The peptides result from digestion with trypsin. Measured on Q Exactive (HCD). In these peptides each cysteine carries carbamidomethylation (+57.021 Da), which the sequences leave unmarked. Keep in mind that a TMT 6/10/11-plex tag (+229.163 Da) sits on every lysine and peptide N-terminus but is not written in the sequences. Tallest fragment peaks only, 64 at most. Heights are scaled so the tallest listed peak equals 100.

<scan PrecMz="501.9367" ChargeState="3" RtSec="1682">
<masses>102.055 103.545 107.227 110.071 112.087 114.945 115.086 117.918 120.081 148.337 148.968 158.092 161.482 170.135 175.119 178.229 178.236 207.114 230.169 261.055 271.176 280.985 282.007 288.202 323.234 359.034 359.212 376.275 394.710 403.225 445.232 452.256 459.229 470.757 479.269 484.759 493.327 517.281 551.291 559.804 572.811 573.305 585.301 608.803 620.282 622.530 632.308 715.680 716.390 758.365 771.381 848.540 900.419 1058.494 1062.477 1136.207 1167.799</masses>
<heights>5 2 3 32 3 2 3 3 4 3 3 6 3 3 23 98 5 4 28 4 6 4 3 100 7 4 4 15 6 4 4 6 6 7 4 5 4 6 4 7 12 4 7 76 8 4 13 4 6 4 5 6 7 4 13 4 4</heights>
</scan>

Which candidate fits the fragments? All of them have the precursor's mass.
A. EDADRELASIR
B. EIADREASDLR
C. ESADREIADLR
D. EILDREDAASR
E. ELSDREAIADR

C

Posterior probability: 99%
Explained peaks: 175.119 -> y1 | 288.202 -> y2 | 403.225 -> y3 | 716.390 -> y6 | 359.212 -> b1 | 517.281 -> b3 | 632.308 -> b4 | 394.710 -> b5^2 | 459.229 -> b6^2 | 551.291 -> b8^2 | 608.803 -> b9^2 | 158.092 -> y1-NH3 | 271.176 -> y2-NH3 | 771.381 -> b5-NH3 | 900.419 -> b6-NH3 | 102.055 -> Imm-E | 112.087 -> Imm-R-NH3 | 230.169 -> intact tag